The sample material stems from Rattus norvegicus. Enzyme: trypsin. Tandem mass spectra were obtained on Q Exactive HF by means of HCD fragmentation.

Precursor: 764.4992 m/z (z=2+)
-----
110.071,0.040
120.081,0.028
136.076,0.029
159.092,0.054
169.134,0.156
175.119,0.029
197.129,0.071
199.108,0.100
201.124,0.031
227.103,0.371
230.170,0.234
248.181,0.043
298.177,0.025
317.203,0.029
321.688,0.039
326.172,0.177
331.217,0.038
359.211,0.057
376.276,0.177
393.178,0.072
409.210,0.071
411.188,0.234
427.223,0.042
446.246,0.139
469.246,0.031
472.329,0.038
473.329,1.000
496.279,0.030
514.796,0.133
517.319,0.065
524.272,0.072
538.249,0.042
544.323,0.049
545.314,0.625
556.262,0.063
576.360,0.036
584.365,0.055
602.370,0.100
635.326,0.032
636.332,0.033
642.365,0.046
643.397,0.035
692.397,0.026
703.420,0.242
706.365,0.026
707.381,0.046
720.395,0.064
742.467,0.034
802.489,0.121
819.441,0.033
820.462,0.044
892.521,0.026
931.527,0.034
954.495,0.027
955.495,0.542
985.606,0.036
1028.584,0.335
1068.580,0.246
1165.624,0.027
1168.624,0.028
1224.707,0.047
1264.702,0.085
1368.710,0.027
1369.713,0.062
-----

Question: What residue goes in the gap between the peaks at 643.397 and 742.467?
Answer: That is a gap of 99.070, so it matches valine (V) (residue mass 99.068).

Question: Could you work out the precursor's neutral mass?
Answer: It is 1526.984 Da, since (m/z − 1.00728) × 2 gives that value.

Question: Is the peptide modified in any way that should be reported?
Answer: Yes, it bears a TMT 6/10/11-plex tag on the N-terminus and a TMT 6/10/11-plex tag on K10.

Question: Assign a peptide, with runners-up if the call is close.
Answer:
- [+229.1629]-TIQAVLTVPK[+229.1629]	0.98

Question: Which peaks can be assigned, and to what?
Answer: cleaved tag 230.17 | b1 331.22 | y1 376.28 | y2 473.33 | b4 643.40 | b5 742.47
Likely co-fragmented peptide: [+229.1629]-EFEALMAEK[+229.1629], 2+, precursor 763.42. Ions: y3 576.36 | b3 635.33 | b4 706.37 | b5 819.44